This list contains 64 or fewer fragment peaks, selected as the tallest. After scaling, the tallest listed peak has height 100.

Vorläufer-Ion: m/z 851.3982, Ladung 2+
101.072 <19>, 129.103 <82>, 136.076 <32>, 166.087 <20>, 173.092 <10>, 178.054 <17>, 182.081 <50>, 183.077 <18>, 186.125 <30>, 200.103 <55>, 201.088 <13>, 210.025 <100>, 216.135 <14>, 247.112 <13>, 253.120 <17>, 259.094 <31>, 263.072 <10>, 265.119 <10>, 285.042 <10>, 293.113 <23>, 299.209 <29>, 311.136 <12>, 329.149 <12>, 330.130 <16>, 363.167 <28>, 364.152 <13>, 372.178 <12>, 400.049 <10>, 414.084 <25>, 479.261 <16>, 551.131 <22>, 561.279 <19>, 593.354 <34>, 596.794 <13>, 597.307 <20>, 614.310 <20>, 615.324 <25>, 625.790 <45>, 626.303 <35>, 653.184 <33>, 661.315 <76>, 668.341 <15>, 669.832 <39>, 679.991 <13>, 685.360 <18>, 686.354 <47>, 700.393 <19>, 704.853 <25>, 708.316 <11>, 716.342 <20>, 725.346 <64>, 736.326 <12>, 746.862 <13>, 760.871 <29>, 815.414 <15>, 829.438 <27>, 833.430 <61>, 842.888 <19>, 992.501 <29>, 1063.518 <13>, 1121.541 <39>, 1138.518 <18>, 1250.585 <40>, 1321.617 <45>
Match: ANKRMVEYEEAQAY
Probability correct: 99%
Modified residues: none | Formula: C73H112N20O25S | Theoretical neutral mass: 1700.7828 Da | Mass error: -0.6 ppm | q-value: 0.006 | From protein: Ras-related protein Rab-5B (RAB5B, P61020) | Protein positions: 138-151 | Organism: Homo sapiens | Measured neutral mass: 1700.782 Da | Order taken from the database: A1-V6
Peak labels: imm(Q) 101.072; imm(Y) 136.076; y1 182.081; y2 253.120; int(EAQ-H2O) 311.136; int(EAQ) 329.149; int(EEA) 330.130; y3-H2O 363.167; y3-NH3 364.152; b9++ 561.279; b10++ 625.790; b11++ 661.315; b6 700.393; b12-H2O++ 716.342; b12++ 725.346; b13++ 760.871; b7 829.438; p-NH3++ 842.888; b8 992.501; b9 1121.541; b10 1250.585; b11 1321.617

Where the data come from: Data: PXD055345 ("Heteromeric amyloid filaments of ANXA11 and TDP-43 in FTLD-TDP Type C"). Biological source: Homo sapiens. Sample conditions: material: prefrontal cortex, sarkosyl-insoluble filament extract; clinical group: FTLD-TDP type C; extract: sarkosyl-insoluble, chymotrypsin digest; fraction: 1. Digestion: chymotrypsin. Fragmentation was carried out by HCD, with Q Exactive Plus as the instrument.